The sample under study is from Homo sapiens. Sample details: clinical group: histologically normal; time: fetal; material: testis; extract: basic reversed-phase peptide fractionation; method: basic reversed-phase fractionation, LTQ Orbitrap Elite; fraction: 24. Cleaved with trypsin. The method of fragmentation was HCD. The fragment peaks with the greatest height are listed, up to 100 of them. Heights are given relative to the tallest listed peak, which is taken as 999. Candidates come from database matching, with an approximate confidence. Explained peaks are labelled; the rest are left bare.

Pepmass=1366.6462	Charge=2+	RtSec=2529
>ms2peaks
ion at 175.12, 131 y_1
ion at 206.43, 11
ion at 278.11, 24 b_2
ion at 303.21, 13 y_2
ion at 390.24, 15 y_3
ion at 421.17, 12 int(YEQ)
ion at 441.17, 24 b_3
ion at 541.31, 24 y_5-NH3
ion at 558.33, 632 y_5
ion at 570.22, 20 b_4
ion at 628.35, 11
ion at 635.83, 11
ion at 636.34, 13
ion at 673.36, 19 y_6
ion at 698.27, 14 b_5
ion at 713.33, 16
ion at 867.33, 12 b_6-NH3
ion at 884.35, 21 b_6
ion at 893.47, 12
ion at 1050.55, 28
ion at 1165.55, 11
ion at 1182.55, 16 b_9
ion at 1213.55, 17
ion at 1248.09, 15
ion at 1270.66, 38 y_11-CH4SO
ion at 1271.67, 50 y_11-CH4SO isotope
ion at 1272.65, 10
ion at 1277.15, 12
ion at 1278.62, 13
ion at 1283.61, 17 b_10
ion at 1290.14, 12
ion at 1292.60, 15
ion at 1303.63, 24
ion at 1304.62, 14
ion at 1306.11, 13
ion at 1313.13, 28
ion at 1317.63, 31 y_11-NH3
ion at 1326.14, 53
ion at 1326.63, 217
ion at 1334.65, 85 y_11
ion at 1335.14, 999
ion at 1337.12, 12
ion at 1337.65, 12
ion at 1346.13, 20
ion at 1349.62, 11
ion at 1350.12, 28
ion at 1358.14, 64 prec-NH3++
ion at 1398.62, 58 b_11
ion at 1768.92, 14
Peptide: NYYEQWGKLTDC(cam)VVM(ox)RDPASKR (confidence 0.99)
Molecular formula: C118H182N34O37S2
Precursor error: -2.5 ppm
Share of listed intensity explained: 44%
Backbone bonds with an ion: 13 of 21
Source protein: Heterogeneous nuclear ribonucleoproteins A2/B1 (HNRNPA2B1, P22626)
Location: 39-60
Organism: Homo sapiens
Measured neutral mass: 2731.278 Da
Order taken from the database: N1-Y2, G7-L9, C12-R16, P18-A19